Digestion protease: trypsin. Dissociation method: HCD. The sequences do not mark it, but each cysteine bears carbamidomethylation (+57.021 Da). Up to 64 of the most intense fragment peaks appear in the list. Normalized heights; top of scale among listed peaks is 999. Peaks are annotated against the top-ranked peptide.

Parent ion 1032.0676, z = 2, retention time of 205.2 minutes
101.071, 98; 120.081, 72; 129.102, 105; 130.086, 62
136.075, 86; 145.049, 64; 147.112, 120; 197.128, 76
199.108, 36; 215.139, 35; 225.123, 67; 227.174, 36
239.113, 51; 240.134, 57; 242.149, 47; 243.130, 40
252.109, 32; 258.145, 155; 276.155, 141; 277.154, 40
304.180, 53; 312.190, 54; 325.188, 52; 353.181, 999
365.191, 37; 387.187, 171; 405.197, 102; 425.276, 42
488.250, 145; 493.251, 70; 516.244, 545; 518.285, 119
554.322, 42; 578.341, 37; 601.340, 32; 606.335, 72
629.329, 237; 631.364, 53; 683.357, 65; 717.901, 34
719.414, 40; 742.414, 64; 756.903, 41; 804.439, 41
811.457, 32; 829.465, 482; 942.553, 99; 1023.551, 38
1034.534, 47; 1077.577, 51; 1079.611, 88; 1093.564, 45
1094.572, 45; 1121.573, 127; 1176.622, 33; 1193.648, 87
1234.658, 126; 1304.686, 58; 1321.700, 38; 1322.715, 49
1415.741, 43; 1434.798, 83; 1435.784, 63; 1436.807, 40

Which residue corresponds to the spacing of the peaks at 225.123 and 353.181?
The gap is 128.058, which matches glutamine (Q), residue mass 128.059.

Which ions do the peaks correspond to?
{"y1": 147.112, "y2": 276.155, "y3": 405.197, "y4": 518.285, "y5": 631.364, "y7": 829.465, "y8": 942.553, "y9": 1079.611, "y10": 1193.648, "y11": 1321.700, "y12": 1434.798, "y12²⁺": 717.901, "b2": 225.123, "b3": 353.181, "b4": 516.244, "b5": 629.329, "b6": 742.414, "b9": 1121.573, "b10": 1234.658, "y1-H2O": 129.102, "y1-NH3": 130.086, "y2-H2O": 258.145, "y3-H2O": 387.187, "y7-H2O": 811.457, "y10-NH3": 1176.622, "y11-NH3": 1304.686, "b12-NH3": 1415.741, "a2": 197.128, "a3": 325.188, "a4": 488.250, "prec-NH3²⁺": 1023.551, "int(PT)": 199.108, "int(TL)": 215.139, "int(LL)": 227.174, "int(LQ)": 242.149, "int(NH)": 252.109, "int(YL)": 277.154, "int(LPT)": 312.190, "int(NHL)": 365.191, "int(LPTL)": 425.276, "int(LQNH)": 493.251, "int(PTLLEE)": 683.357, "imm. Q": 101.071, "imm. Y": 136.075}

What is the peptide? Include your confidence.
(-17.03)-QLQYLLQNHLPTLLEEK
Confidence: confident
Other candidates: none found

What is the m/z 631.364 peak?
At m/z 631.364 the ion is y5, which denotes the last 5 residues (LLEEK), charge 1+.

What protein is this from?
Kinesin-like protein KIF16B (KIF16B, Q96L93), residues 908 to 924.